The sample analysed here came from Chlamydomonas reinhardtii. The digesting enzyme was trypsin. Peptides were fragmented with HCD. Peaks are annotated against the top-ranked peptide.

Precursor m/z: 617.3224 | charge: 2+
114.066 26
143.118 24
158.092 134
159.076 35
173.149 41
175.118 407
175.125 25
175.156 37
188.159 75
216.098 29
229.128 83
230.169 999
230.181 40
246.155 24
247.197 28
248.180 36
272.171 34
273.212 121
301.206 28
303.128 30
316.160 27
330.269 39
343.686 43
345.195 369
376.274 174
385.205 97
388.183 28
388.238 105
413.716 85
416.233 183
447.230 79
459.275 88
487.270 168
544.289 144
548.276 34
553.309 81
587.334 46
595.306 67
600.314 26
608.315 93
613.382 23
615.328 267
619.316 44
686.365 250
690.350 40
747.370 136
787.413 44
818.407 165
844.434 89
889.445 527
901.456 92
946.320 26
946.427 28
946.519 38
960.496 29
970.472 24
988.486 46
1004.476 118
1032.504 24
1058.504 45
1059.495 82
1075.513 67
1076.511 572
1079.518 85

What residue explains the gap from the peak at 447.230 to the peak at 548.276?
The spacing of 101.046 matches threonine (T), whose residue mass is 101.048.

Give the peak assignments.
[(175.118, "y1 +R"), (246.155, "y2 +A"), (447.230, "y5 +GGS"), (548.276, "y6 +T"), (619.316, "y7 +A"), (690.350, "y8 +A"), (747.370, "y9 +G"), (818.407, "y10 +A"), (889.445, "y11 +A"), (345.195, "b1 +[TMT6plex]-D"), (416.233, "b2 +A"), (487.270, "b3 +A"), (544.289, "b4 +G"), (615.328, "b5 +A"), (686.365, "b6 +A"), (787.413, "b7 +T"), (844.434, "b8 +G"), (901.456, "b9 +G"), (988.486, "b10 +S"), (158.092, "y1-17"), (229.128, "y2-17"), (316.160, "y3-17"), (970.472, "b10-18"), (388.238, "a2"), (459.275, "a3"), (587.334, "a5"), (960.496, "a10"), (608.315, "precursor-18(2+)"), (159.076, "internal-TG"), (216.098, "internal-TGG"), (303.128, "internal-TGGS"), (230.169, "cleaved tag")]

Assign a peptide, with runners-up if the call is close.
[TMT6plex]-DAAGAATGGSAR (99%)

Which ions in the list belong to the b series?
b1, b2, b3, b4, b5, b6, b7, b8, b9 and b10.

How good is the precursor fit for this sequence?
Calc. m/z 617.3229, error -0.8 ppm.

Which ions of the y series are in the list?
y1, y2, y5, y6, y7, y8, y9, y10 and y11.

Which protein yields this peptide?
Heterokaryon incompatibility domain-containing protein (CHLRE_05g245500v5, A0A2K3DS71), residues 303 to 314.